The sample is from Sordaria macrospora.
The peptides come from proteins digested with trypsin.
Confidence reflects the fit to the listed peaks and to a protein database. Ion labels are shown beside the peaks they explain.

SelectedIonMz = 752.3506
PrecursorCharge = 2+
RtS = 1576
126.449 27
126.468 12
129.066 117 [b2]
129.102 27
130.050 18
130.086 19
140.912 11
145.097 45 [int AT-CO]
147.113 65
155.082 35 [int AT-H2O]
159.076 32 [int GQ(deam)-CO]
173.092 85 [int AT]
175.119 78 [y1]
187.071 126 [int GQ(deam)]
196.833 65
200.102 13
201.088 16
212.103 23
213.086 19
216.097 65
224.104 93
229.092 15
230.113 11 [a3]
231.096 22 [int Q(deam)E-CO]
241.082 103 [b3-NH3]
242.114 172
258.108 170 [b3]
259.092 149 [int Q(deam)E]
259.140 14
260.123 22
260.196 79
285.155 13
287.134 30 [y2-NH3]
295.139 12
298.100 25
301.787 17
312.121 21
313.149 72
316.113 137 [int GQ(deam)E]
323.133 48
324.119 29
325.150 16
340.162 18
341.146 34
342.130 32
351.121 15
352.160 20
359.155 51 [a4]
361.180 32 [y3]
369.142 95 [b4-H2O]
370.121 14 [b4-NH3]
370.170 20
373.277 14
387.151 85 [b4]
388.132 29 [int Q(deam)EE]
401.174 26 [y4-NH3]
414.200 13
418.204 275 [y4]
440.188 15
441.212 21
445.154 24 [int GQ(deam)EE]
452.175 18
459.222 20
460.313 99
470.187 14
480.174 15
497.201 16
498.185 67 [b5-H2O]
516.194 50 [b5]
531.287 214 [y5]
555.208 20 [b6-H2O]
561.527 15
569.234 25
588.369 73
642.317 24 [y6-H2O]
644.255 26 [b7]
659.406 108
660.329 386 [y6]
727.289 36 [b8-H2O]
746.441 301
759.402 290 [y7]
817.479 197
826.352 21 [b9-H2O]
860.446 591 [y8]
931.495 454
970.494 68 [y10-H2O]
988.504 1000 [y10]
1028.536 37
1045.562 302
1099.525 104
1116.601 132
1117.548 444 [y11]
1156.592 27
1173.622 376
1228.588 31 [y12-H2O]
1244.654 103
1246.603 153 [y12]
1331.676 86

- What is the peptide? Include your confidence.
  AGQ(deam)EEGATVEIGGER (90%)

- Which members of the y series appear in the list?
  y1, y3, y4, y5, y6, y7, y8, y10, y11 and y12.

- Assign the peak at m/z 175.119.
  The peak at m/z 175.119 belongs to y1, i.e. the last residue (R), charge 1+.